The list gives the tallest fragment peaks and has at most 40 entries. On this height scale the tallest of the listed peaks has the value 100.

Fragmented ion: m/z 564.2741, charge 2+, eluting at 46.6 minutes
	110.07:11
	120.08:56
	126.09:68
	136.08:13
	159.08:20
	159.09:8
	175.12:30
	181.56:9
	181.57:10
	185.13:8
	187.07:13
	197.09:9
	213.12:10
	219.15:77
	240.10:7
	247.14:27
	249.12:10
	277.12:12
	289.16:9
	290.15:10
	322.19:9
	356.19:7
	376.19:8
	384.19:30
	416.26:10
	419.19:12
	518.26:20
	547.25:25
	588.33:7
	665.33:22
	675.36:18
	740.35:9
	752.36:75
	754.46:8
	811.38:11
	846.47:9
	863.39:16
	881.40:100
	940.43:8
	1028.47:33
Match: VFESFVEDR
Estimated confidence: 0.99
Mods: none
Molecular formula: C51H74N12O17
Calculated monoisotopic mass: 1126.5295 Da
Precursor error: +3.7 ppm
Protein match: GTPase-activating protein GYP2 (MDR1, P53258)
Observed mass: 1126.534 Da
Order not fixed by the main ion series: none
Matched peaks:
	110.07:11 none
	120.08:56 F immonium
	126.09:68 none
	136.08:13 none
	159.08:20 none
	159.09:8 none
	175.12:30 y1+
	181.56:9 none
	181.57:10 none
	185.13:8 none
	187.07:13 none
	197.09:9 none
	213.12:10 none
	219.15:77 a2+
	240.10:7 none
	247.14:27 b2+
	249.12:10 internal-FE-CO
	277.12:12 internal-FE
	289.16:9 none
	290.15:10 y2+
	322.19:9 none
	356.19:7 none
	376.19:8 b3+
	384.19:30 none
	416.26:10 none
	419.19:12 y3+
	518.26:20 y4+
	547.25:25 none
	588.33:7 none
	665.33:22 y5+
	675.36:18 none
	740.35:9 none
	752.36:75 y6+
	754.46:8 none
	811.38:11 none
	846.47:9 none
	863.39:16 y7-H2O+
	881.40:100 y7+
	940.43:8 none
	1028.47:33 y8+

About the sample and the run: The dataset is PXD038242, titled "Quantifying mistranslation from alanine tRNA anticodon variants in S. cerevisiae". The sample was taken from Saccharomyces cerevisiae. Bead-beating lysis, reduction/alkylation, LysC digestion (or Sulfo-NHS acetylation plus trypsin for Lys variants), C18 stage-tip desalting; C18 nanoLC 95-min gradient, Orbitrap Eclipse data-dependent HCD MS/MS. The proteins were cleaved with trypsin. Instrument used: Orbitrap Eclipse. Fragmentation used: HCD.